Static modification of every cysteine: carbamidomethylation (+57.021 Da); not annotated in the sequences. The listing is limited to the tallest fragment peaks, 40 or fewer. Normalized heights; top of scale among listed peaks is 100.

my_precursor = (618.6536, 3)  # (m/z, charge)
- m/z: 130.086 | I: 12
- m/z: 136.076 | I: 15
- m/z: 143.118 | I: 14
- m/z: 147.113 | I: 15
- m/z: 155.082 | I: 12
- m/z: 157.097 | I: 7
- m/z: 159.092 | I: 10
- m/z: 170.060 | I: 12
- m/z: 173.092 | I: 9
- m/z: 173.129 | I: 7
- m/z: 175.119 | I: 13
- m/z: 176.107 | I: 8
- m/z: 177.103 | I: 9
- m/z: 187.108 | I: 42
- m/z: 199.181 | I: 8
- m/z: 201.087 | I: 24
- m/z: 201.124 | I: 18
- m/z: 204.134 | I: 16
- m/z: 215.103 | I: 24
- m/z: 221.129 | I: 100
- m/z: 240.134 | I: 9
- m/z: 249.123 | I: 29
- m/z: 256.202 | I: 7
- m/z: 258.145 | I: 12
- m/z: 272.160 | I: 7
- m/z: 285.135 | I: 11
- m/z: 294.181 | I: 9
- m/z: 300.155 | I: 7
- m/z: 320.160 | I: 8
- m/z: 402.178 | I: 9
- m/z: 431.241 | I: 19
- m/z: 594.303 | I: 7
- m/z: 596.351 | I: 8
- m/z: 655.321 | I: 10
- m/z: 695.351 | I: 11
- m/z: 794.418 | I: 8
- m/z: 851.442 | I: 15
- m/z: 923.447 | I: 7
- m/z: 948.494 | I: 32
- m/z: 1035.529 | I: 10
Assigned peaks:
- 147.113: y1
- 294.181: y2
- 431.241: y3
- 594.303: y4
- 695.351: y5
- 794.418: y6
- 851.442: y7
- 948.494: y8
- 1035.529: y9
- 249.123: b2
- 320.160: b3
- 130.086: y1-NH3
- 221.129: a2
- 155.082: internal-PG
- 157.097: internal-GV
- 173.092: internal-AE-CO
- 173.129: internal-VT-CO
- 201.087: internal-AE
- 201.124: internal-VT
- 240.134: internal-VTG-H2O
- 258.145: internal-VTG
- 272.160: internal-TGL
- 285.135: internal-HF
- 300.155: internal-AEV
- 402.178: internal-TYH
- 655.321: internal-PGVTYH
- 136.076: immonium Y
Interpretation: TFAEVTGLSPGVTYHFK, 0.99
Modified residues: none
Monoisotopic mass: 1852.9359 Da
Intensity explained: 71%
Protein: Fibronectin (FN1, Q28377)
Organism: Equus caballus
Neutral mass: 1852.939 Da
Termini: one end was not made by the enzyme

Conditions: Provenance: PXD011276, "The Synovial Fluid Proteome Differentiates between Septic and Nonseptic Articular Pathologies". The sample comes from Equus caballus. Sample conditions: material: synovial fluid; health: healthy; collection: post mortem, abattoir; extract: ProteoMiner low-abundance protein enrichment, on-bead tryptic digest. Digested with trypsin. The mass spectrometer was Q Exactive.